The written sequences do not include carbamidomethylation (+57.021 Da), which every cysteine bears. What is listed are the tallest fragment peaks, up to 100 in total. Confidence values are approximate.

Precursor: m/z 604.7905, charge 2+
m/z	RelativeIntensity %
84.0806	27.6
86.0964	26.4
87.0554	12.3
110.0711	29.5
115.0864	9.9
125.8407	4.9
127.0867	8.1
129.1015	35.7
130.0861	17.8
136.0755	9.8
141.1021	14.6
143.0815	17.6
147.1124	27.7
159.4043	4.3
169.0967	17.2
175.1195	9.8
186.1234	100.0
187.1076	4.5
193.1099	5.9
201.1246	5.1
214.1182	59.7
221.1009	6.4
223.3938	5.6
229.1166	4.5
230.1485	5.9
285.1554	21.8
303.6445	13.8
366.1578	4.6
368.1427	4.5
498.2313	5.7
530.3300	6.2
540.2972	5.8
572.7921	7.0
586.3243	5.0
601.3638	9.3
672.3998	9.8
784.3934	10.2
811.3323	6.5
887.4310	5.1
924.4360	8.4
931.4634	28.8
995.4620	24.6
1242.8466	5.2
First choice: NVALDRDM[+15.9949]MK
How sure: 55%
Other possibilities: NVALDRDMM[+15.9949]K, probability 40%
Positional isomers that this scan does not fully resolve.
Identified fragments (best match): 147.1124 = y1 | 995.4620 = y8 | 498.2313 = y8++ | 214.1182 = b2 | 285.1554 = b3 | 784.3934 = b7 | 129.1015 = y1-H2O | 130.0861 = y1-NH3 | 931.4634 = y8-CH4SO | 87.0554 = a1 | 186.1234 = a2 | 572.7921 = parent-CH4SO++ | 201.1246 = int LD-CO | 229.1166 = int LD | 84.0806 = immonium K-NH3 | 86.0964 = immonium L/I

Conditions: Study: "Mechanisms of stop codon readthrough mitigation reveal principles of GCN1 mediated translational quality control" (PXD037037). Species listed for the study: Caenorhabditis elegans and Homo sapiens. The peptides result from digestion with trypsin. Peptides were fragmented with HCD and the spectra were recorded on Q Exactive HF.